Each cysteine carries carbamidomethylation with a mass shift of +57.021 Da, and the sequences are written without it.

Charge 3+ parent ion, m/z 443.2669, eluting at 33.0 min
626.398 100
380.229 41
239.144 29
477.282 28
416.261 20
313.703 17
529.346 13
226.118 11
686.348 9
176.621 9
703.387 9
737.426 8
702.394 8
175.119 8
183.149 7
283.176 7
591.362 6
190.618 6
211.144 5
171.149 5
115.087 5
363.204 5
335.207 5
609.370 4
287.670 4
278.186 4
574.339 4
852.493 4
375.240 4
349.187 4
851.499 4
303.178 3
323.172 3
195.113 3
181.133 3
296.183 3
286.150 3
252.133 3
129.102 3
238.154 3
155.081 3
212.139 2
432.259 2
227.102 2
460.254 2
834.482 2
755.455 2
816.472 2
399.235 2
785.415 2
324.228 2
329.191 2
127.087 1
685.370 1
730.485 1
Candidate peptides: {"KGPPPPQPLLQR": "near certain"}
PTMs: none | Formula: C61H102N18O15 | Calculated mass: 1326.7772 Da | Protein: Asialoglycoprotein receptor 1 (ASGR1, P07306) | Species: Homo sapiens | Residues whose order the peaks leave open: K1-P3
Labelled peaks: int(GP-CO) = 127.087 | int(GP) = 155.081 | y1 = 175.119 | int(PL-CO) = 183.149 | b4(2+) = 190.618 | int(PP) = 195.113 | int(PL) = 211.144 | int(PQ) = 226.118 | b5(2+) = 239.144 | int(GPP) = 252.133 | b3 = 283.176 | y2-NH3 = 286.150 | b6(2+) = 287.670 | y2 = 303.178 | y5(2+) = 313.703 | int(PPQ) = 323.172 | int(PLL) = 324.228 | int(GPPP) = 349.187 | b4-NH3 = 363.204 | b4 = 380.229 | y3-NH3 = 399.235 | y3 = 416.261 | b5-NH3 = 460.254 | b5 = 477.282 | y4 = 529.346 | b6 = 574.339 | y5-NH3 = 609.370 | y5 = 626.398 | b7-NH3 = 685.370 | b7 = 702.394 | y6-NH3 = 737.426 | y7-NH3 = 834.482

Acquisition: Species sampled: Homo sapiens. Digestion: trypsin. Acquired with HCD fragmentation.